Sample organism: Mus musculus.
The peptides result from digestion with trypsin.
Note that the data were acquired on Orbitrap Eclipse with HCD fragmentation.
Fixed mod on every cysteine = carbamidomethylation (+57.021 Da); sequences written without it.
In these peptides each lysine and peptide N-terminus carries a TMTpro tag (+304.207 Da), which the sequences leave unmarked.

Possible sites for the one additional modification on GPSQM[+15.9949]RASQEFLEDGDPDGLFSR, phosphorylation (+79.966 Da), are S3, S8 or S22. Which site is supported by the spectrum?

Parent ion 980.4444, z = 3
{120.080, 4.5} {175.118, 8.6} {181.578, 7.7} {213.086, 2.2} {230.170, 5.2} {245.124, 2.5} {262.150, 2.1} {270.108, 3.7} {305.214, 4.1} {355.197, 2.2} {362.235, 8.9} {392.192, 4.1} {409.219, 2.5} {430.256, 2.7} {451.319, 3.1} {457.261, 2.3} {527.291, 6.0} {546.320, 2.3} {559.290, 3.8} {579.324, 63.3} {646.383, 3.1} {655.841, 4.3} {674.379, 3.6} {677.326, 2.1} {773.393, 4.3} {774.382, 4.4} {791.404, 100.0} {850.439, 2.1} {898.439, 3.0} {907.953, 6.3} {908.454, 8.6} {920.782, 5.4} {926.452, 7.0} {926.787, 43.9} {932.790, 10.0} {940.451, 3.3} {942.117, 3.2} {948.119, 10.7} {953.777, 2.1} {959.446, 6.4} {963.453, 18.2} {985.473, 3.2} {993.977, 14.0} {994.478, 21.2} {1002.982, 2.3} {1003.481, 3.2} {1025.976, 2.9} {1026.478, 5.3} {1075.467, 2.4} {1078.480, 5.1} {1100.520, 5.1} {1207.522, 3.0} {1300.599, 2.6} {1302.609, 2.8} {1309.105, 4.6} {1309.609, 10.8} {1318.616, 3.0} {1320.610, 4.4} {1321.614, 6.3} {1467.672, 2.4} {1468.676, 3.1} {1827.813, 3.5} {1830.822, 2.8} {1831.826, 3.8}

The peptide is GPSQM[+15.9949]RAS[+79.9663]QEFLEDGDPDGLFSR, with the modification on S8. When tested against b3 at 546.320 and b4 at 674.379, the placement at S8 holds and the placement at S3 does not. On the basis of y5 at 579.324, y7 at 791.404 and y9 at 963.453, the site that fits is S8, not S22.

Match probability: 99%
Labelled peaks: 175.118 = y1 | 262.150 = y2 | 409.219 = y3 | 579.324 = y5 | 791.404 = y7 | 963.453 = y9 | 1078.480 = y10 | 1207.522 = y11 | 1320.610 = y12 | 1467.672 = y13 | 362.235 = b1 | 546.320 = b3 | 674.379 = b4 | 245.124 = y2-NH3 | 392.192 = y3-NH3 | 677.326 = y6-NH3 | 773.393 = y7-H2O | 774.382 = y7-NH3 | 559.290 = b8-H3PO4^2+ | 1025.976 = b16-H3PO4^2+ | 646.383 = a4 | 213.086 = internal DP | 270.108 = internal GDP | 120.080 = immonium F | 305.214 = intact tag | 1026.478 = b16-H3PO4^2+ M+1 | 1321.614 = y12 M+1 | 1468.676 = y13 M+1